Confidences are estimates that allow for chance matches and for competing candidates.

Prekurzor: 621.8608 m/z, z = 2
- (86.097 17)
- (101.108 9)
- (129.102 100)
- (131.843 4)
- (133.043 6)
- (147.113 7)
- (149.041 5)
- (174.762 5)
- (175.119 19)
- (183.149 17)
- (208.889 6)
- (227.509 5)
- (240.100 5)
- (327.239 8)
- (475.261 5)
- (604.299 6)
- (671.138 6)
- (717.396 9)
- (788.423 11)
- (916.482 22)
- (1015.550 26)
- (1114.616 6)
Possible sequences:
* KVVQALEQTAR (firm)
PTMs: none
Calculated monoisotopic mass: 1241.7092 Da
Error: -1.7 ppm
Cleavages seen: 7 of 10
Source protein: Translin (TSN, A0A674HNU0)
Protein positions: 361-371
Protein's organism: Taeniopygia guttata
Measured neutral mass: 1241.707 Da
Explained peaks: 86.097 is Imm-L/I | 101.108 is a1 | 175.119 is y1 | 327.239 is b3 | 475.261 is y4 | 604.299 is y5 | 788.423 is y7 | 916.482 is y8 | 1015.550 is y9 | 1114.616 is y10

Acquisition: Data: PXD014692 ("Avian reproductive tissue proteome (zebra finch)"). The biological source of the sample is Taeniopygia guttata. Gonads dounced in RIPA buffer, 150 µg protein run on NuPAGE gel, 4 molecular-weight fractions per sample, in-gel trypsin digestion, StageTip desalting; EASY-nLC 1200 C18 215-min gradient, Q Exactive HF Top20 DDA, MaxQuant LFQ. The sample: run type: fraction series; extract: RIPA buffer protein extract, SDS-PAGE in-gel tryptic digest. Proteins were subjected to digestion with trypsin. These are HCD spectra.